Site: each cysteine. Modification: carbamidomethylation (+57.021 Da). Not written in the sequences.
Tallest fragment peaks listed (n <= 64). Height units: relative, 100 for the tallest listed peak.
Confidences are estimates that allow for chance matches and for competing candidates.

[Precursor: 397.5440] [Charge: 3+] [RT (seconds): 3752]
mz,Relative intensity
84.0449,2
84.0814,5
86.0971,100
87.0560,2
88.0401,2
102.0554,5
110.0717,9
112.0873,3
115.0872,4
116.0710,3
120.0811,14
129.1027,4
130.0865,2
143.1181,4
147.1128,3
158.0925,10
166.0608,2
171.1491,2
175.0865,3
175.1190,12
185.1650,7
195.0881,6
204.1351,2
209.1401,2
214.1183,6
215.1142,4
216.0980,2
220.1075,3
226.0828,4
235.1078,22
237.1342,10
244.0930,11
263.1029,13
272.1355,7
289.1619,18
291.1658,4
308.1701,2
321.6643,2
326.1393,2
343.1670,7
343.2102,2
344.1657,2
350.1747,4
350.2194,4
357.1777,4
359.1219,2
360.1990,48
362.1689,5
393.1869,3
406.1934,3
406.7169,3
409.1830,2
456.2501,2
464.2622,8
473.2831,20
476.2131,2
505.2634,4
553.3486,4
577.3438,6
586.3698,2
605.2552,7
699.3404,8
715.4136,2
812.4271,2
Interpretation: DFVNELIAGGR (near certain, 99%)
Modifications: none | Chemical formula: C52H83N15O17 | Theoretical neutral mass: 1189.6091 Da | Precursor error: +0.9 ppm | Share of listed intensity explained: 70% | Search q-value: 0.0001 | Measured neutral mass: 1189.610 Da
Labelled peaks: {"y1": 175.1190, "y3": 289.1619, "y4": 360.1990, "y5": 473.2831, "y6": 586.3698, "y7": 715.4136, "b2": 263.1029, "b3": 362.1689, "b4": 476.2131, "b5": 605.2552, "y1-17": 158.0925, "y2-17": 215.1142, "y3-17": 272.1355, "y8-17": 812.4271, "y8-17^2": 406.7169, "a1": 88.0401, "a2": 235.1078, "internal-VN": 214.1183, "internal-NE-28": 216.0980, "internal-NE-18": 226.0828, "internal-NE": 244.0930, "internal-NEL": 357.1777, "imm. E-18": 84.0449, "imm. L/I": 86.0971, "imm. N": 87.0560, "imm. E": 102.0554, "imm. R-17": 112.0873, "imm. F": 120.0811}

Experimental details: enzyme=trypsin. Fragmented by HCD.